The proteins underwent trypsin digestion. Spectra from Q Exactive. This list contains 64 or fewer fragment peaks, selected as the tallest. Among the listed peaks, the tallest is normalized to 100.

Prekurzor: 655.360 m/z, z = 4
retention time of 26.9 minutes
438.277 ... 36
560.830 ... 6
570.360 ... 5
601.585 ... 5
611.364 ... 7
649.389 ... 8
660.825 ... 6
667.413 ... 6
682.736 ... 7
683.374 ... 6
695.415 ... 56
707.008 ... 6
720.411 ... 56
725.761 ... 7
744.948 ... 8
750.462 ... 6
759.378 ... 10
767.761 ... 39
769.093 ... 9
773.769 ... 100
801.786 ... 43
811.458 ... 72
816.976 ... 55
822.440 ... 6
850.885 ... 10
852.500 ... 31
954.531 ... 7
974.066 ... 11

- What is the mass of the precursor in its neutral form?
  It is 2617.411 Da, since (m/z − 1.00728) × 4 gives that value.

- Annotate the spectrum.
  438.277 = y4; 750.462 = y7; 560.830 = y10^2+; 695.415 = y13^2+; 744.948 = y14^2+; 816.976 = y16^2+; 852.500 = y17^2+; 611.364 = y18^3+; 649.389 = y19^3+; 720.411 = y21^3+; 773.769 = y22^3+; 811.458 = y23^3+

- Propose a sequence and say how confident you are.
  1. GEIC[+57.0215]NVNKAGSVGIVVRDPSKPPPK [very strong]

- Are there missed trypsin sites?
  After K8 and R17; 2 in total.

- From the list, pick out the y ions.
  y4, y7, y10, y13, y14, y16, y17, y18, y19, y21, y22 and y23.

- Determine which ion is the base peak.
  That's y22^3+ at m/z 773.769, in other words the last 22 residues (CNVNKAGSVGIVVRDPSKPPPK), charge 3+.

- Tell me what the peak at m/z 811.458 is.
  Ion y23^3+ is the peak at m/z 811.458: the last 23 residues (ICNVNKAGSVGIVVRDPSKPPPK), charge 3+.